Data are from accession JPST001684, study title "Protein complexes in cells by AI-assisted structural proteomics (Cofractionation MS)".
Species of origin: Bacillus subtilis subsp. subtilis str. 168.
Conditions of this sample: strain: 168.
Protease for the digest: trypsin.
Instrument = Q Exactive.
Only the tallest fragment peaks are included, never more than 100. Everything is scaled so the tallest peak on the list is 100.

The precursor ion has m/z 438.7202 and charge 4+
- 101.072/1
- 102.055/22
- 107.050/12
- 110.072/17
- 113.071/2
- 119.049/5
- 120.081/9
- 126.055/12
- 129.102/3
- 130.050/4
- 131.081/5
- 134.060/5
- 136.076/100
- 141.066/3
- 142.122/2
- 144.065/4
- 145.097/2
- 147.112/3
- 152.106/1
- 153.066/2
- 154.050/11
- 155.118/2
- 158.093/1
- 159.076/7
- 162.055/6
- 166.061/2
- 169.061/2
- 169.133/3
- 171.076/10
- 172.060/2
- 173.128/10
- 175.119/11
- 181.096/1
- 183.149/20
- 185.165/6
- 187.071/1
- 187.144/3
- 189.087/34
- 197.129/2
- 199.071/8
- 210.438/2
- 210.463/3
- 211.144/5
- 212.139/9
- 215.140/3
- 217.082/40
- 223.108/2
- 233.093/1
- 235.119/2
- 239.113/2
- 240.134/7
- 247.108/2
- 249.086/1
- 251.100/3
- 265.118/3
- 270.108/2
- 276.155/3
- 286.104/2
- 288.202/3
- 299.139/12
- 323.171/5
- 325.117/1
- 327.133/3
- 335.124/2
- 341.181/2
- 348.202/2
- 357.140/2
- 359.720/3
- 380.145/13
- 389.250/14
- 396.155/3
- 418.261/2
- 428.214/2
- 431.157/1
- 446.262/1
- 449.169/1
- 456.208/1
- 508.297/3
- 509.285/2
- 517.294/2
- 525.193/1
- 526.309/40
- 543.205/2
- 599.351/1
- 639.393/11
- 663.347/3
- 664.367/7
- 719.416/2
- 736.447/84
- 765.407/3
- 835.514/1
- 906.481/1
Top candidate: SEYYSEGTVPLHTLR, 0.99
PTMs: none | Formula: C78H118N20O26 | Error: -0.5 ppm | Intensity explained: 72% | Cleavages seen: 10 of 14 | Neutral mass: 1750.852 Da
Matched peaks: 136.08: immonium Y, 736.45: y6, 217.08: b2, 526.31: y4, 189.09: a2, 102.06: immonium E, 183.15: internal-PL-CO, 110.07: immonium H, 389.25: y3, 380.15: b3, 299.14: internal-YY-CO, 639.39: y5, 175.12: y1, 199.07: b2-H2O, 159.08: internal-GT, 131.08: internal-GT-CO, 211.14: internal-PL, 251.10: internal-YS, 141.07: internal-GT-H2O, 327.13: internal-YY, 187.14: internal-TL-CO, 508.30: y4-H2O, 359.72: y6-H2O²⁺, 169.13: internal-VP-CO, 215.14: internal-TL, 288.20: y2, 509.29: y4-NH3, 169.06: internal-EG-H2O, 239.11: internal-HT, 543.21: b4, 418.26: y7²⁺, 719.42: y6-NH3, 348.20: internal-PLH, 197.13: internal-VP, 223.11: internal-YS-CO, 187.07: internal-EG, 835.51: y7, 233.09: internal-YS-H2O, 525.19: b4-H2O, 158.09: y1-NH3